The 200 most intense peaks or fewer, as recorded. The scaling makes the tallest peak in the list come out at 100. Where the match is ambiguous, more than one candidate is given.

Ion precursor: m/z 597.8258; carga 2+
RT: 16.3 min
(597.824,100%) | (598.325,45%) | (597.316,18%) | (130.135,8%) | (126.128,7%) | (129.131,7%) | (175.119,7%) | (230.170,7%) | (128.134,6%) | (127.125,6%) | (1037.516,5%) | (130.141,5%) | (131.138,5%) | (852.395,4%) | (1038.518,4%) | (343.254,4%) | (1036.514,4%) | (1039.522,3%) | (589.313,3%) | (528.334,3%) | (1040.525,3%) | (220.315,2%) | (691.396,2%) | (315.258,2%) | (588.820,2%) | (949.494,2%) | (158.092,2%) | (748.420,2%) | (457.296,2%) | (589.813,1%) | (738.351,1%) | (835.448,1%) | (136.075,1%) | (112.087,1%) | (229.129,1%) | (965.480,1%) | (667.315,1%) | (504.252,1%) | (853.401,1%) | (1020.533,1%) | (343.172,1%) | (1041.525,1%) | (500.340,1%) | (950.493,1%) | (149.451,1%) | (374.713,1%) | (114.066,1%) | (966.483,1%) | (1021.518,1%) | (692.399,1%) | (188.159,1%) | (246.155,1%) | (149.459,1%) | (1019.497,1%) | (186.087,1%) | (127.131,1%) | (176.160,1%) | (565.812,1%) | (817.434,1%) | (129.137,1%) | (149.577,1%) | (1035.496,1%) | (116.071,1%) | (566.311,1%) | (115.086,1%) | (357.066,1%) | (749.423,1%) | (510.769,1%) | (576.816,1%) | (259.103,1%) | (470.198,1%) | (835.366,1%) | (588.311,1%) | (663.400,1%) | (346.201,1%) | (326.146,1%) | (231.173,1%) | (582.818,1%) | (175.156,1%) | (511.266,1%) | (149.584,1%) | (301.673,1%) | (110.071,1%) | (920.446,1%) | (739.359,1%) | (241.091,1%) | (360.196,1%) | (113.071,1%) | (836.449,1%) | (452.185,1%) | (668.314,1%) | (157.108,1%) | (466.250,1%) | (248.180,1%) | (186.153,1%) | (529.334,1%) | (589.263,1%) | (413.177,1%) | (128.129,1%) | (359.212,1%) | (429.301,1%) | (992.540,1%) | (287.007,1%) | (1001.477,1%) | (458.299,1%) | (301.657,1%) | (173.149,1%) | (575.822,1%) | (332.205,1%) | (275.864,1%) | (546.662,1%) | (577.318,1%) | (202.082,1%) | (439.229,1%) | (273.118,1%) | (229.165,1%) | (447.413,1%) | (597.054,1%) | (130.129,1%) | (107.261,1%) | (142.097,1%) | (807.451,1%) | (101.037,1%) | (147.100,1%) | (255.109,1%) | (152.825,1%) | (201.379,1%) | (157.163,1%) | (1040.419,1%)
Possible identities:
1. [TMT6plex]-LNAYGSNAR, probability 0.99
Modified residues: a TMT 6/10/11-plex tag on the N-terminus; Molecular formula: C48[13C]4H84N15[15N]O16; Theoretical neutral mass: 1193.6356 Da; Precursor mass error: +1.2 ppm; Matched intensity: 80%; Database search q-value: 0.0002
Fragment matches:
- 112.09: immonium R-NH3
- 126.13: reporter
- 127.13: reporter
- 127.13: reporter
- 128.13: reporter
- 128.13: reporter
- 129.13: reporter
- 129.14: reporter
- 130.13: reporter
- 130.14: reporter
- 130.14: reporter
- 131.14: reporter
- 136.08: immonium Y
- 157.11: y1-H2O
- 158.09: y1-NH3
- 175.12: y1
- 186.09: int. NA
- 202.08: int. SN
- 229.13: y2-NH3
- 230.17: whole tag
- 231.17: whole tag+i
- 241.09: int. GSN-H2O
- 246.16: y2
- 255.11: int. SNA-H2O
- 259.10: int. GSN
- 273.12: int. SNA
- 315.26: a1
- 343.17: y3-NH3
- 343.25: b1
- 360.20: y3
- 429.30: a2
- 457.30: b2
- 458.30: b2+i
- 500.34: a3
- 504.25: y5
- 528.33: b3
- 529.33: b3+i
- 588.82: parent-H2O²⁺
- 589.31: parent-NH3²⁺
- 589.81: parent-NH3²⁺+i
- 597.82: parent²⁺
- 598.33: parent²⁺+i
- 663.40: a4
- 667.32: y6
- 668.31: y6+i
- 691.40: b4
- 692.40: b4+i
- 738.35: y7
- 739.36: y7+i
- 748.42: b5
- 749.42: b5+i
- 807.45: a6
- 817.43: b6-H2O
- 835.37: y8-NH3
- 835.45: b6
- 836.45: b6+i
- 852.40: y8
- 853.40: y8+i
- 949.49: b7
- 950.49: b7+i
- 992.54: a8
- 1020.53: b8

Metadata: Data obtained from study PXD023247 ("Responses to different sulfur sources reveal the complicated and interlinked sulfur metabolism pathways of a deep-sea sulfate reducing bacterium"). The sample was prepared from Oceanidesulfovibrio marinus. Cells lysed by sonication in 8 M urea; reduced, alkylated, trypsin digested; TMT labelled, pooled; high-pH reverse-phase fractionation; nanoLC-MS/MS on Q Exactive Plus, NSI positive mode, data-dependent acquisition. Conditions of this sample: run type: fraction series; strain: CS1; material: cells. The protease here was trypsin. Measured on Q Exactive Plus (HCD).